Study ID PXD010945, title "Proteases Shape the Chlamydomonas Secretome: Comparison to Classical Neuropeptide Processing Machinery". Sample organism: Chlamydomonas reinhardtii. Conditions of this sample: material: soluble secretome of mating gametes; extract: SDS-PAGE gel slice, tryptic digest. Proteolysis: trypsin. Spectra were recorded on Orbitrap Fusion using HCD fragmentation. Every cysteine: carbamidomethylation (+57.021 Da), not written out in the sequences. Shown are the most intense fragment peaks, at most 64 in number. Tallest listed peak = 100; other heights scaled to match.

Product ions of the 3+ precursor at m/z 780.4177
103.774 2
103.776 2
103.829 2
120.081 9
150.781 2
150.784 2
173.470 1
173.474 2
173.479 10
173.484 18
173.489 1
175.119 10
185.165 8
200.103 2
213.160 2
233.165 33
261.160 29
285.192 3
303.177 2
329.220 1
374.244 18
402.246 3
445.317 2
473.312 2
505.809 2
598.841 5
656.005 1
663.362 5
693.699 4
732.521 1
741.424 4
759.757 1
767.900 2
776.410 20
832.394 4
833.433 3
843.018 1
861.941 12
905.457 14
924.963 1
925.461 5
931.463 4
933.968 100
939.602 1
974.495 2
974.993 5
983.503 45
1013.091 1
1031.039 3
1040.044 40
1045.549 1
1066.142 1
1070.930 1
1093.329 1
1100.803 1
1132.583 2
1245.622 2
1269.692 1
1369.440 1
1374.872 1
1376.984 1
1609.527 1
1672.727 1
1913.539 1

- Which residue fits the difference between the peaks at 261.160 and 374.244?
  Gap: 113.084 | Match: leucine or isoleucine (L/I) | Residue mass: 113.084

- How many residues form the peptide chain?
  21 residues long.

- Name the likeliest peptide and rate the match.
  FILVGSGNPEEGELRPQLLDR
Probability: 99%

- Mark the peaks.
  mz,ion
120.081,imm. F
175.119,y1
185.165,internal-LV-CO
213.160,internal-LV
233.165,a2
261.160,b2
374.244,b3
445.317,a4
473.312,b4
505.809,y8^2+
598.841,y10^2+
656.005,y18^3+
663.362,y11^2+
693.699,y19^3+
741.424,y6
767.900,y13-NH3^2+
776.410,y13^2+
833.433,y14^2+
861.941,y15^2+
905.457,y16^2+
924.963,y17-H2O^2+
925.461,y17-NH3^2+
933.968,y17^2+
974.495,y18-H2O^2+
974.993,y18-NH3^2+
983.503,y18^2+
1031.039,y19-H2O^2+
1040.044,y19^2+